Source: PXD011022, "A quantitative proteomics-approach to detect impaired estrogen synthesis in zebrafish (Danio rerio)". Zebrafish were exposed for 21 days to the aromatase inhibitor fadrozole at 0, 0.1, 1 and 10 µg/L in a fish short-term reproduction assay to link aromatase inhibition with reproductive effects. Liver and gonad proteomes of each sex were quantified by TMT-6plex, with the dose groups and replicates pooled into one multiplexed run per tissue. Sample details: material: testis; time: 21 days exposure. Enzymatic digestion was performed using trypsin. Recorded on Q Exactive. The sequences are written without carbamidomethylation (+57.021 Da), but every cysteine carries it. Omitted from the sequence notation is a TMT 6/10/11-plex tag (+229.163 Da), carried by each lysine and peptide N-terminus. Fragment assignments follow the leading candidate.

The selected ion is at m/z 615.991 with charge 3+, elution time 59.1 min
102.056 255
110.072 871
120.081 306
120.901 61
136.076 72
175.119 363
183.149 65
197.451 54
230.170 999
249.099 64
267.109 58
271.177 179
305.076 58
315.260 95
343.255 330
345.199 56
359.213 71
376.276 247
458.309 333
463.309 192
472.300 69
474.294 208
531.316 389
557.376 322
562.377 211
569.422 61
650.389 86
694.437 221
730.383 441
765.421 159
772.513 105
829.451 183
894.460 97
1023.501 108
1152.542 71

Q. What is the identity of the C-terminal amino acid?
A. R = arginine.

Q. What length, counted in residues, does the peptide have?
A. 14 residues.

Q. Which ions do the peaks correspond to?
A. 175.12 = y1 +R | 458.31 = y4 +GLL | 557.38 = y5 +V | 694.44 = y6 +H | 343.26 = b1 +I | 474.29 = b2 +M | 531.32 = b3 +G | 765.42 = b5 +FS | 894.46 = b6 +E | 1023.50 = b7 +E | 1152.54 = b8 +E | 271.18 = y2-NH3 | 315.26 = a1 | 249.10 = internal-EH-H2O | 267.11 = internal-EH | 102.06 = imm. E | 110.07 = imm. H | 120.08 = imm. F | 230.17 = whole tag

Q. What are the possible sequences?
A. IMGFSEEEHVGLLR
Reliability: 99%